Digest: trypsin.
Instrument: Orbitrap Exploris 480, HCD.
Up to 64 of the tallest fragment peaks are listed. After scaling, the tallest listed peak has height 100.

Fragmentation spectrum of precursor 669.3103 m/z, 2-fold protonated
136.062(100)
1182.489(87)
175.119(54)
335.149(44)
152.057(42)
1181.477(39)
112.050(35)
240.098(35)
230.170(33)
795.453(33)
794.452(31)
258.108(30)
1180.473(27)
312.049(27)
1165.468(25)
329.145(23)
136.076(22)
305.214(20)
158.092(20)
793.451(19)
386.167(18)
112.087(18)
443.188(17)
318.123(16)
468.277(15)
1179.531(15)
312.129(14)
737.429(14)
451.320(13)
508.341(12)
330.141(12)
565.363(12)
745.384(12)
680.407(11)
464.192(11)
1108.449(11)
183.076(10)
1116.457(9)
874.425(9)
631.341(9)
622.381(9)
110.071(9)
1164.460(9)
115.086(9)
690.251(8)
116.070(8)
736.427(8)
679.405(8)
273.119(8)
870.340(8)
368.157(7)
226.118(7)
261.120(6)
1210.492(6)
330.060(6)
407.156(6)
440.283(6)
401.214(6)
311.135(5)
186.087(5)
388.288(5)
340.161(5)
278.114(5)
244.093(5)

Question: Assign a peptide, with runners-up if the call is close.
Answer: (+304.21)-YYNEEC(+57.02)R
Reliability: confident
Next best: none found

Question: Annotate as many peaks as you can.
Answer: 175.12 = y1, 335.15 = y2, 464.19 = y3, 870.34 = y6, 468.28 = b1, 631.34 = b2, 745.38 = b3, 874.43 = b4, 158.09 = y1-NH3, 318.12 = y2-NH3, 690.25 = y5-NH3, 440.28 = a1, 112.09 = imm. R-NH3, 136.08 = imm. Y, 305.21 = intact tag

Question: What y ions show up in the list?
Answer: y1, y2, y3 and y6.

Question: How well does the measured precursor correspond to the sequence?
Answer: The theoretical value, m/z 669.3094, yields a relative error of +1.3 ppm.